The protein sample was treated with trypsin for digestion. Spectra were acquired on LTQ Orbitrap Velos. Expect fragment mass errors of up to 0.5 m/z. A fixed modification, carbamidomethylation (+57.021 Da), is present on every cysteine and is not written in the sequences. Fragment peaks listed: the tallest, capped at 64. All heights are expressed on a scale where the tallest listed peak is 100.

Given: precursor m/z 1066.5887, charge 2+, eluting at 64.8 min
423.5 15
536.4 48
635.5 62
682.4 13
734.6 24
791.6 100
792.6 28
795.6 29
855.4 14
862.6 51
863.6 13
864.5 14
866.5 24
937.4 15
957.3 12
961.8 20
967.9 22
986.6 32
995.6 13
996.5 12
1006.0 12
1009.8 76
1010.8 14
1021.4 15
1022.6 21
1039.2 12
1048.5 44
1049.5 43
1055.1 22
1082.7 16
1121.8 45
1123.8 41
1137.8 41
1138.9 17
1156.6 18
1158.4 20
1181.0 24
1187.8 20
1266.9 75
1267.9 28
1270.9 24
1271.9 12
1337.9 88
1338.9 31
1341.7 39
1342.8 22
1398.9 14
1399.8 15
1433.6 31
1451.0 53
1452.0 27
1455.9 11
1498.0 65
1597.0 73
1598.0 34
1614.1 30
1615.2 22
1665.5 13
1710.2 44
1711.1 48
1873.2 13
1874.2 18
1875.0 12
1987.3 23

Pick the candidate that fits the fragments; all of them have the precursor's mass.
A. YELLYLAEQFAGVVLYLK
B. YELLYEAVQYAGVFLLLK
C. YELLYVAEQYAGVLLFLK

The answer is YELLYLAEQFAGVVLYLK, option A. Matched b and y ions by option: 24 for A, 5 for B and 5 for C.

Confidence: 99%
Assignments:
y3: 423.5
y4: 536.4
y5: 635.5
b5: 682.4
y6: 734.6
y7: 791.6
y7 isotope: 792.6
b6: 795.6
y8: 862.6
y8 isotope: 863.6
b7: 866.5
a8: 967.9
b8: 995.6
y9: 1009.8
y9 isotope: 1010.8
b9: 1123.8
y10: 1137.8
y10 isotope: 1138.9
y11: 1266.9
y11 isotope: 1267.9
b10: 1270.9
b10 isotope: 1271.9
y12: 1337.9
y12 isotope: 1338.9
b11: 1341.7
b11 isotope: 1342.8
b12: 1398.9
b12 isotope: 1399.8
y13: 1451.0
y13 isotope: 1452.0
b13: 1498.0
b14: 1597.0
b14 isotope: 1598.0
y14: 1614.1
y14 isotope: 1615.2
b15: 1710.2
b15 isotope: 1711.1
b16: 1873.2
b16 isotope: 1874.2